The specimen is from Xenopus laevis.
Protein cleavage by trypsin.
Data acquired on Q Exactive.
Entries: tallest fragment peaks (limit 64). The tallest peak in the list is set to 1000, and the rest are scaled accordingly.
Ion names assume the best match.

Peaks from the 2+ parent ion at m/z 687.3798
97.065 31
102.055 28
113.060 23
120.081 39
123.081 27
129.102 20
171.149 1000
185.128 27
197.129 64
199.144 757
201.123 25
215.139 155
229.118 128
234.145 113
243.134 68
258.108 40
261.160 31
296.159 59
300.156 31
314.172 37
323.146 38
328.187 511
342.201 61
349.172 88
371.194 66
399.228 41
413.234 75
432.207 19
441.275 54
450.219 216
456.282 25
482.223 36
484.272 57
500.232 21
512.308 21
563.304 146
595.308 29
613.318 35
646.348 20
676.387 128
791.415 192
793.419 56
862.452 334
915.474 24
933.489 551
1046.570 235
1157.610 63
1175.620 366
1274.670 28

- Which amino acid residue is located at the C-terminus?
  Residue: lysine (K).

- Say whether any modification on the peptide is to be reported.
  No, none to report.

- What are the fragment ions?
  234.15 y2 +SK, 349.17 y3 +D, 450.22 y4 +T, 563.30 y5 +L, 676.39 y6 +L, 791.42 y7 +D, 862.45 y8 +A, 933.49 y9 +A, 1046.57 y10 +I, 1175.62 y11 +E, 199.14 b2 +VV, 328.19 b3 +E, 441.28 b4 +I, 512.31 b5 +A, 129.10 y1-H2O, 432.21 y4-H2O, 915.47 y9-H2O, 1157.61 y11-H2O, 171.15 a2, 185.13 int IA, 197.13 int LT-H2O, 201.12 int VE-CO, 215.14 int LT, 229.12 int VE, 243.13 int EI, 258.11 int AAD, 296.16 int EIA-H2O, 300.16 int ADL, 314.17 int EIA, 342.20 int VEI, 371.19 int IAAD, 102.06 immonium E

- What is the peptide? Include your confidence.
  VVEIAADLLTDSK
Estimated confidence: near certain

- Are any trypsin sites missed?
  No, none.

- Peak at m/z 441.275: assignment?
  m/z 441.275, ion b4, the first 4 residues (VVEI), charge 1+.

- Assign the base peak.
  At m/z 171.149 the ion is a2, which denotes the first 2 residues (VV), charge 1+, minus CO.

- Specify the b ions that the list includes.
  b2, b3, b4 and b5.